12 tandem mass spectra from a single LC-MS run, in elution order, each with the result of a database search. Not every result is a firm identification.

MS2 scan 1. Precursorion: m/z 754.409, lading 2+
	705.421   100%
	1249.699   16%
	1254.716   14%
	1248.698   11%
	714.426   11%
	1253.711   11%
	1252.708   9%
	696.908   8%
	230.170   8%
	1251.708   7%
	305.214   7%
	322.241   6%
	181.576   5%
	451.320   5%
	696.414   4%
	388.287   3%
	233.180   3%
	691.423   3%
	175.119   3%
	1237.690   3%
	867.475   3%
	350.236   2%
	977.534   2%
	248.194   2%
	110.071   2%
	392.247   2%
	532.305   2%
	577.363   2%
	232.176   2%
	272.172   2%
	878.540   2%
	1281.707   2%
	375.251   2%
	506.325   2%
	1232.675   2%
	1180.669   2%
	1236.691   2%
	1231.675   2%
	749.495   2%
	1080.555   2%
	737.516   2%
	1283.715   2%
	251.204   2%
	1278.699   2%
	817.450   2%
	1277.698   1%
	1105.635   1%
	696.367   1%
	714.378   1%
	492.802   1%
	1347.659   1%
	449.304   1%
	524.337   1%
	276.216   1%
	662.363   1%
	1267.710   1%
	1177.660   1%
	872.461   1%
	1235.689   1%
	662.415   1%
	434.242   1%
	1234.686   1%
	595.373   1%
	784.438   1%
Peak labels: y1 (451.320) | y4 (749.495) | y4(2+) (375.251) | y5 (878.540) | b1 (392.247) | b3-H3PO4 (532.305) | b5-H3PO4 (817.450) | p-H3PO4(2+) (705.421) | whole tag (305.214)
What it could be:
1) (tmtpro)-SAS(ph)ERAAK(tmtpro) (strong)
Observed mass: 1506.803 Da; Residues the ladder does not order: A2-S3, R5-A7

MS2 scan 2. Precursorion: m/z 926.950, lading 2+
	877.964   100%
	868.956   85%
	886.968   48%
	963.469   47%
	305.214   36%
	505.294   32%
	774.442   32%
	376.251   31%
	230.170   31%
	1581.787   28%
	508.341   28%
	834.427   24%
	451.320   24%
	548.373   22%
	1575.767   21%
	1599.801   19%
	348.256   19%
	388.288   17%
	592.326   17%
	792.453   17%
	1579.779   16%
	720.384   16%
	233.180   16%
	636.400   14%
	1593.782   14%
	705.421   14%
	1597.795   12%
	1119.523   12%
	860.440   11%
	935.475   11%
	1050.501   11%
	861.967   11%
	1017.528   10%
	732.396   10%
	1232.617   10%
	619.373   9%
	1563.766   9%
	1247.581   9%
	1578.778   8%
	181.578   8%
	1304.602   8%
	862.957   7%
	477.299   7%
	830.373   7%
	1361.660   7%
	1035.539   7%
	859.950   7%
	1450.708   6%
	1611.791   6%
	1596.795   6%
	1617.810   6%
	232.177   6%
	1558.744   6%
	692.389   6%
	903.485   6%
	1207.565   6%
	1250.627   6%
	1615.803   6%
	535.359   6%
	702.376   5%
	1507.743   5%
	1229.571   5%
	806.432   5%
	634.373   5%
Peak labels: y1 (451.320) | y2 (508.341) | y3 (636.400) | b1 (376.251) | b2 (505.294) | b3 (592.326) | b4 (720.384) | b5 (834.427) | b6 (963.469) | b7 (1050.501) | y3-NH3 (619.373) | y4-H3PO4 (705.421) | y5-H3PO4 (792.453) | y7-H3PO4 (1035.539) | y9-H3PO4 (1250.627) | b4-H2O (702.376) | b8-H3PO4 (1119.523) | b9-H3PO4 (1247.581) | b10-H3PO4 (1304.602) | a1 (348.256) | a2 (477.299) | a4 (692.389) | a5 (806.432) | a6 (935.475) | p-H3PO4(2+) (877.964) | whole tag (305.214)
What it could be:
1) (tmtpro)-AESQNESS(ph)QGK(tmtpro) (very strong)
Observed mass: 1851.885 Da; Residues the ladder does not order: none

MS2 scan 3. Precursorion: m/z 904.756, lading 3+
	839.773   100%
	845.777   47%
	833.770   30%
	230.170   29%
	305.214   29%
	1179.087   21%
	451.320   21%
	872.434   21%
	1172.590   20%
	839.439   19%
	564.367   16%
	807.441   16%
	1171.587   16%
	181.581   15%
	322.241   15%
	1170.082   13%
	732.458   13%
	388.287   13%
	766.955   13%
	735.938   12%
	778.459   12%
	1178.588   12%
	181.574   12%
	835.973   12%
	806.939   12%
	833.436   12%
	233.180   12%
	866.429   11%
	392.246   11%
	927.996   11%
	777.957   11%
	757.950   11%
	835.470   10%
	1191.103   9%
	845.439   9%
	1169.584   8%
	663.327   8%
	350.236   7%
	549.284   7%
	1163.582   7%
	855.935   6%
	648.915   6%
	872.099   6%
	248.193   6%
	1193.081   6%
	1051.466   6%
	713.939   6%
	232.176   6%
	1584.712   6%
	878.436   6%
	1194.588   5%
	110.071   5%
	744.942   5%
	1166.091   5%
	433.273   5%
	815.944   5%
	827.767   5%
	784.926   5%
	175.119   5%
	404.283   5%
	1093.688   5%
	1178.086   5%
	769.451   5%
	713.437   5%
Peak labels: y1 (451.320) | y5(2+) (648.915) | y6(2+) (713.437) | y7(2+) (777.957) | y8(2+) (835.470) | b1 (392.246) | y7-NH3(2+) (769.451) | b4-H3PO4 (663.327) | p-H3PO4(3+) (872.099) | whole tag (305.214) | y6(2+) M+1 (713.939) | y7(2+) M+1 (778.459) | y8(2+) M+1 (835.973)
What it could be:
1) (tmtpro)-SSS(ph)DS(ph)DDEERK(tmtpro)QEK(tmtpro) (weak)
2) (tmtpro)-SS(ph)SDS(ph)DDEERK(tmtpro)QEK(tmtpro) (weak)
Too few site-determining ions to place the modification firmly.
Observed mass: 2711.246 Da

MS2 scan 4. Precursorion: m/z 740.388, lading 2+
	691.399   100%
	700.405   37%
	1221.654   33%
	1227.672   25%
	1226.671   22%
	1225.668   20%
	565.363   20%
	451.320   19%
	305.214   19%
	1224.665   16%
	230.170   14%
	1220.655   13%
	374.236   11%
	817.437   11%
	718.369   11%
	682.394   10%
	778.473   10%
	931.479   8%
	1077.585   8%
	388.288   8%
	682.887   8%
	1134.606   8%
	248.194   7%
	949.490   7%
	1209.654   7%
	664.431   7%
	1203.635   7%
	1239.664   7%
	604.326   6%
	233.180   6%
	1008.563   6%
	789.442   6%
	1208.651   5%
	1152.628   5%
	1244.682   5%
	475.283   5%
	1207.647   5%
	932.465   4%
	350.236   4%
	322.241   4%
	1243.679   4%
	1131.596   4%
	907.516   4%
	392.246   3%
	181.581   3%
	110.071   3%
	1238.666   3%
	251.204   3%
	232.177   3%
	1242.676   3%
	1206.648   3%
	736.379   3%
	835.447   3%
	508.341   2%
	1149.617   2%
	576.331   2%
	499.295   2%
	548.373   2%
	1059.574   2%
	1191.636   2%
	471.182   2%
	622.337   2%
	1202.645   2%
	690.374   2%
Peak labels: y1 (451.320) | y2 (565.363) | y3 (664.431) | y4 (778.473) | y5 (907.516) | y6 (1008.563) | b2-H3PO4 (475.283) | b3-H3PO4 (604.326) | b4-H3PO4 (718.369) | b5-H3PO4 (817.437) | b6-H3PO4 (931.479) | p-H3PO4(2+) (691.399) | whole tag (305.214)
What it could be:
1) (tmtpro)-S(ph)TENVNK(tmtpro) (strong)
2) (tmtpro)-ST(ph)ENVNK(tmtpro) (very weak)
Too few site-determining ions to place the modification firmly.
Observed mass: 1478.761 Da; Residues the ladder does not order: none

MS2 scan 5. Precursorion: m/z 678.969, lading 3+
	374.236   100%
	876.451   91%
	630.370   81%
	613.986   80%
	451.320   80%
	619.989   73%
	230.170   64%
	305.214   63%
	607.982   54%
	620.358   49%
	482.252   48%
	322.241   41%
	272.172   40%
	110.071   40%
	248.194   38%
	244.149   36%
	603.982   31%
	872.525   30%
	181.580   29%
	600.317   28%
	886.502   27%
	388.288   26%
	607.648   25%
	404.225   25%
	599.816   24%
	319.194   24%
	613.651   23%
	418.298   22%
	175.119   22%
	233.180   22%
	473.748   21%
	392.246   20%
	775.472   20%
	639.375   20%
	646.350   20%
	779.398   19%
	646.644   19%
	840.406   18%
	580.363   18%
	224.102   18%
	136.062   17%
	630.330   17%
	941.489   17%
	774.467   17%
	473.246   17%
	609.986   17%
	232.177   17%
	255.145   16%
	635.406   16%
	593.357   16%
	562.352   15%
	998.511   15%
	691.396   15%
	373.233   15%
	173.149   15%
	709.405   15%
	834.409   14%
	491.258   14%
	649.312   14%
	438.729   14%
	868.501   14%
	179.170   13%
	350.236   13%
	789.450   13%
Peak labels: y1 (175.119) | y2 (272.172) | y6 (779.398) | y7 (876.451) | y7(2+) (438.729) | y2-NH3 (255.145) | immonium H (110.071) | whole tag (305.214)
What it could be:
1) (tmtpro)-RNY(ph)SSS(ph)PPC(cam)HLPR (weak)
2) (tmtpro)-RNYS(ph)SS(ph)PPC(cam)HLPR (very weak)
3) (tmtpro)-RNYS(ph)S(ph)SPPC(cam)HLPR (very weak)
Too few site-determining ions to place the modification firmly.
Observed mass: 2033.885 Da

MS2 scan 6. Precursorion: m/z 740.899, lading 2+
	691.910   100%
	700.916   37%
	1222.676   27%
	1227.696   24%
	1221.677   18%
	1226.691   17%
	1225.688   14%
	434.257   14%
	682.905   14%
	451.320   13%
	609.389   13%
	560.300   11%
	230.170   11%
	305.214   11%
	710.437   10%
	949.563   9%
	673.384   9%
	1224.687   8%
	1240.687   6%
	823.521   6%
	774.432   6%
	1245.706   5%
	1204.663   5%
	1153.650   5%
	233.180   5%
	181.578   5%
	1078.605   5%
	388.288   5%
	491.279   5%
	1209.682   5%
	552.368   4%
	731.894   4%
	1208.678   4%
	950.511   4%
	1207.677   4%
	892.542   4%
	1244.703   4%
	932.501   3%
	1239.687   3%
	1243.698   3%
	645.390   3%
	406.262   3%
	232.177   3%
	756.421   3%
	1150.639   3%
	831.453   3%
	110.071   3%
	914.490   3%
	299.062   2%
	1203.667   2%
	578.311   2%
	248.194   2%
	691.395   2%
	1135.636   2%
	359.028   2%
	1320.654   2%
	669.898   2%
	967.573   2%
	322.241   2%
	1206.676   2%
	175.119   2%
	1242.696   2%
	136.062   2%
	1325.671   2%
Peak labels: y1 (451.320) | y2 (552.368) | y3 (609.389) | y4 (710.437) | y5 (823.521) | b1 (434.257) | b2 (491.279) | y6-H3PO4 (892.542) | y7-H3PO4 (949.563) | b3-H3PO4 (560.300) | b4-H3PO4 (673.384) | b5-H3PO4 (774.432) | b6-H3PO4 (831.453) | b7-H3PO4 (932.501) | a1 (406.262) | p-H3PO4(2+) (691.910) | p-H2O(2+) (731.894) | whole tag (305.214)
What it could be:
1) (tmtpro)-EGS(ph)LTGTK(tmtpro) (strong)
Observed mass: 1479.783 Da; Residues the ladder does not order: none

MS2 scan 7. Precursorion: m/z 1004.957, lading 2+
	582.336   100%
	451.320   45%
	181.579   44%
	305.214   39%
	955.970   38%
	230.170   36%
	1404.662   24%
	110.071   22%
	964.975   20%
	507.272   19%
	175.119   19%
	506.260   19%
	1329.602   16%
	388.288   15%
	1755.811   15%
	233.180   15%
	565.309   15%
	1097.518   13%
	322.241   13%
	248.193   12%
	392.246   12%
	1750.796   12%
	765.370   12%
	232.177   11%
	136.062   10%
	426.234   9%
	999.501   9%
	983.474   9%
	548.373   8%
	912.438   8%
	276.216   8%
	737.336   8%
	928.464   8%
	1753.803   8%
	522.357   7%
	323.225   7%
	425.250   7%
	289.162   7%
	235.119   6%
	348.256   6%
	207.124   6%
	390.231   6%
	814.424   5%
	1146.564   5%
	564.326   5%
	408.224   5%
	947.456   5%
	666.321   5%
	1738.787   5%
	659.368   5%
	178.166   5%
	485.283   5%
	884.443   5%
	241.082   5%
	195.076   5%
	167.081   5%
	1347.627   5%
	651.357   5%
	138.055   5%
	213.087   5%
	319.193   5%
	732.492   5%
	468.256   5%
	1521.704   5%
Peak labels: y1 (175.119) | y2 (289.162) | y4 (485.283) | y5 (582.336) | b1 (392.246) | b2 (507.272) | b5 (765.370) | b6 (912.438) | b7 (983.474) | b8 (1097.518) | y4-NH3 (468.256) | y5-NH3 (565.309) | y6-H3PO4 (651.357) | y7-H3PO4 (814.424) | y8-H3PO4 (928.464) | y9-H3PO4 (999.501) | y10-H3PO4 (1146.564) | y13-H3PO4 (1404.662) | b10-H3PO4 (1329.602) | a6 (884.443) | p-H3PO4(2+) (955.970) | PPVN internal (408.224) | whole tag (305.214)
What it could be:
1) (tmtpro)-SDGSNFANYS(ph)PPVNR (very strong)
Observed mass: 2007.899 Da; Residues the ladder does not order: G3-N5, Y9-S10, P12-V13

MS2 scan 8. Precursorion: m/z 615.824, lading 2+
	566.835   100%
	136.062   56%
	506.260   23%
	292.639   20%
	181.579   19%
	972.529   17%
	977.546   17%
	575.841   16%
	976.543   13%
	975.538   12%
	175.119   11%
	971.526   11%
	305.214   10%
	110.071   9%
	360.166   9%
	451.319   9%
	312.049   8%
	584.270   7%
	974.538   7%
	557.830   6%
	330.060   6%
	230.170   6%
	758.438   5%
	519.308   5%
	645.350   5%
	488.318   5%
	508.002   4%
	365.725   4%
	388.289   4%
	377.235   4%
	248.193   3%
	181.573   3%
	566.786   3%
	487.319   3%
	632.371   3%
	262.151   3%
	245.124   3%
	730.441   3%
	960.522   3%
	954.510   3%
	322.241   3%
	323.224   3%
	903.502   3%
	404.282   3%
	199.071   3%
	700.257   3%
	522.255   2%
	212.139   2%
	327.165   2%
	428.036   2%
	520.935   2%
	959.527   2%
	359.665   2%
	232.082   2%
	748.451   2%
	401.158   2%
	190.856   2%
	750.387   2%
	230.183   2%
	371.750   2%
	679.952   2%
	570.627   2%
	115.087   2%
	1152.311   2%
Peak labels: y1 (175.119) | y2 (262.151) | y4 (488.318) | b1 (404.282) | b2 (519.308) | y2-NH3 (245.124) | b4-H3PO4 (645.350) | b5-H3PO4 (758.438) | p-H3PO4(2+) (566.835) | whole tag (305.214)
What it could be:
1) (tmtpro)-VDGS(ph)ILSR (very strong)
Observed mass: 1229.633 Da; Residues the ladder does not order: G3-S4

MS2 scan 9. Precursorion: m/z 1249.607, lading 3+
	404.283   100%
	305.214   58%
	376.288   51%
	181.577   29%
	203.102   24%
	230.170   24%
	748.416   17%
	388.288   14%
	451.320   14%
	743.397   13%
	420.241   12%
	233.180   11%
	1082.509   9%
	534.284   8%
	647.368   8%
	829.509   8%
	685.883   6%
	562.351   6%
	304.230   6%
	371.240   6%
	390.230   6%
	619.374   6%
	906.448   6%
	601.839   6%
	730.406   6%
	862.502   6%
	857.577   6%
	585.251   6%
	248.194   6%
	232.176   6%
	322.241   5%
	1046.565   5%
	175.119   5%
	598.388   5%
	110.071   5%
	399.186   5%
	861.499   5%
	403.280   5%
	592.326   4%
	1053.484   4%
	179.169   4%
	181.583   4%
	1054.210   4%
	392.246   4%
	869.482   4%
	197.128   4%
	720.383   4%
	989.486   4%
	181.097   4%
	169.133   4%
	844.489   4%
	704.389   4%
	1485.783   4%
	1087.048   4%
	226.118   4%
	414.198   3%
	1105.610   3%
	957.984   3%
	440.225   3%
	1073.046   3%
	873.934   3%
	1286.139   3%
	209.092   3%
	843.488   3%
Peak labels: y2 (203.102) | b1 (404.283) | b7 (1046.565) | b8(2+) (601.839) | b10-H3PO4(2+) (685.883) | b11-H3PO4 (1485.783) | b11-H3PO4(2+) (743.397) | b13-H3PO4(2+) (873.934) | b15-H3PO4(2+) (957.984) | a1 (376.288) | PVSD internal (399.186) | PVSDAD internal (585.251) | PAVEK(tmtpro) internal (829.509) | whole tag (305.214)
What it could be:
1) (tmtpro)-VPTTVEDRVS(ph)DC(cam)TPAVEK(tmtpro)PVSDADASEPS (strong)
Observed mass: 3745.799 Da; Residues the ladder does not order: P2-D7, V9-E27, P28-S29

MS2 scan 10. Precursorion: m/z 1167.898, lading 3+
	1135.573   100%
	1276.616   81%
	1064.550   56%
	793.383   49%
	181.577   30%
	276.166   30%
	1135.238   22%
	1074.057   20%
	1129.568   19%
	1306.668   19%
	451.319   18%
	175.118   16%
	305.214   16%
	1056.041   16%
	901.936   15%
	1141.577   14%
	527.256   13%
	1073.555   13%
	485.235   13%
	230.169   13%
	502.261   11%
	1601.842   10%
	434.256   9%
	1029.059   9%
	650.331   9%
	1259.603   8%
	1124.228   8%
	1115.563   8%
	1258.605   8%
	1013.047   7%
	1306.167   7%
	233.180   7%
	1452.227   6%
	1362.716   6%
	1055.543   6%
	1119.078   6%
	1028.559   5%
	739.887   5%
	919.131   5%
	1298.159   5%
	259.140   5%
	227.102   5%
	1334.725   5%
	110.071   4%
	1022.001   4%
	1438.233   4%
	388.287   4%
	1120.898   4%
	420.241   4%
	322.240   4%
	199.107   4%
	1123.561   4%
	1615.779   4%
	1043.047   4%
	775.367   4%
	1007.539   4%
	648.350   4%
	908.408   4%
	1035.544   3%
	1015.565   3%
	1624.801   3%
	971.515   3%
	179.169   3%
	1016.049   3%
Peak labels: y1 (175.118) | y2 (276.166) | y4 (502.261) | y6 (793.383) | y7 (908.408) | y11 (1276.616) | y16(2+) (901.936) | b1 (434.256) | b3 (650.331) | b9 (1362.716) | y2-NH3 (259.140) | y4-NH3 (485.235) | y6-H2O (775.367) | y11-H2O (1258.605) | b6-NH3 (1015.565) | b12-H3PO4 (1601.842) | b15-H3PO4(2+) (971.515) | b17-H3PO4(2+) (1064.550) | b22-H3PO4(2+) (1306.167) | a9 (1334.725) | p-H3PO4(3+) (1135.238) | PE-CO internal (199.107) | PE internal (227.102) | PSRAD internal (527.256) | whole tag (305.214) | y11-H2O M+1 (1259.603) | b22-H3PO4(2+) M+1 (1306.668)
What it could be:
1) (tmtpro)-ETDRLINSELGS(ph)PSRADPLSADYQPETR (strong)
Observed mass: 3500.672 Da; Residues the ladder does not order: T2-D3, R4-E9, L10-S12, P13-D17, P18-A21, Y23-Q24, P25-E26

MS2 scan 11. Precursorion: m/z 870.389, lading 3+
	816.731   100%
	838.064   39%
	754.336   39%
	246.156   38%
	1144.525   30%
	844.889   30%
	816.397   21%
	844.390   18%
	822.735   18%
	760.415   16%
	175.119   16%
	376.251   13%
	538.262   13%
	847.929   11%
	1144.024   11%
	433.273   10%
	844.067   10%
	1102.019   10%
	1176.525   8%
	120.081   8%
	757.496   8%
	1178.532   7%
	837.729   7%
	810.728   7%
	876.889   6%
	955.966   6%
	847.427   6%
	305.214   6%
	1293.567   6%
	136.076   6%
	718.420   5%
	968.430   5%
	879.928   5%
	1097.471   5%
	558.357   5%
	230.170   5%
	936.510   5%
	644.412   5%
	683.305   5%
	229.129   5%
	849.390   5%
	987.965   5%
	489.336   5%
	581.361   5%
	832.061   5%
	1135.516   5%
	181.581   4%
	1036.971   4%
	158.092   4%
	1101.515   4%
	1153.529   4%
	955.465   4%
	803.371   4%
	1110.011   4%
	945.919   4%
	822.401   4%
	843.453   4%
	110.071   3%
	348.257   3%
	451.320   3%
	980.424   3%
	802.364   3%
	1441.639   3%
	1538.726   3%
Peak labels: y1 (175.119) | y2 (246.156) | y4 (538.262) | y6 (754.336) | y8 (968.430) | y9 (1097.471) | b1 (376.251) | b2 (489.336) | y1-NH3 (158.092) | y2-NH3 (229.129) | y11-NH3 (1293.567) | b3-H3PO4 (558.357) | b5-H3PO4 (760.415) | a1 (348.257) | p-H3PO4(3+) (837.729) | immonium F (120.081) | immonium Y (136.076) | whole tag (305.214)
What it could be:
1) (tmtpro)-AIS(ph)SDM(ox)FFGREVDSEYEAR (weak)
2) (tmtpro)-AISS(ph)DM(ox)FFGREVDSEYEAR (weak)
Too few site-determining ions to place the modification firmly.
Observed mass: 2608.145 Da

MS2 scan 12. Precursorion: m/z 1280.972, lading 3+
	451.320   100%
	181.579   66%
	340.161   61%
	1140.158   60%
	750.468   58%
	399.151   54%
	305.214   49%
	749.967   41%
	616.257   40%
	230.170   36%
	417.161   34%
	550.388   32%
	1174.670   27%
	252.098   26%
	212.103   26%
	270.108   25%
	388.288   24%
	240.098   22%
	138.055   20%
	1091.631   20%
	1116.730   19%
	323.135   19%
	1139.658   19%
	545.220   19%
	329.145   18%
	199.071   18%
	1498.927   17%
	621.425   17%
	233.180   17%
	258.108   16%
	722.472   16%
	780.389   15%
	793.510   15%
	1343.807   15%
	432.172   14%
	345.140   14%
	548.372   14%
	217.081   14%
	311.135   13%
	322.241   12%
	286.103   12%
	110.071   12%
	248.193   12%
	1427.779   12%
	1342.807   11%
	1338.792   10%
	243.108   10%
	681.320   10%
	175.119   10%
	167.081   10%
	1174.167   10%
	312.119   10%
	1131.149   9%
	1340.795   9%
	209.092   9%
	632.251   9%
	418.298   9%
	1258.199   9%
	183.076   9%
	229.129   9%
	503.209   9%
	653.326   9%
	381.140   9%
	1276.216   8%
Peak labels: y1 (451.320) | y2 (550.388) | y3 (621.425) | y4 (722.472) | y5 (793.510) | y8 (1116.730) | y11 (1498.927) | y11(2+) (749.967) | y19(2+) (1139.658) | b4 (417.161) | b5 (545.220) | b6 (616.257) | y19-NH3(2+) (1131.149) | y20-H3PO4(2+) (1174.167) | b2-H2O (183.076) | b3-H2O (270.108) | b4-H2O (399.151) | EQA-H2O internal (311.135) | EQA internal (329.145) | QPN internal (340.161) | SEQ internal (345.140) | SSEQ internal (432.172) | whole tag (305.214) | y11(2+) M+1 (750.468)
What it could be:
1) (ac)-ASSEQAEQPNQPSS(ph)PPGSENVVPREPLIATAVK(tmtpro) (strong)
Observed mass: 3839.894 Da; Residues the ladder does not order: A1-E4, E7-S14, P15-V22, P23-E25, P26-I28

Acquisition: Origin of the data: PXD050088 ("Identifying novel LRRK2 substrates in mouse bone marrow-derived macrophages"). The sample originates from Mus musculus. Sample conditions: material: bone marrow-derived macrophages. The digestion used trypsin. The spectra come from Orbitrap Eclipse, and fragmentation was by HCD.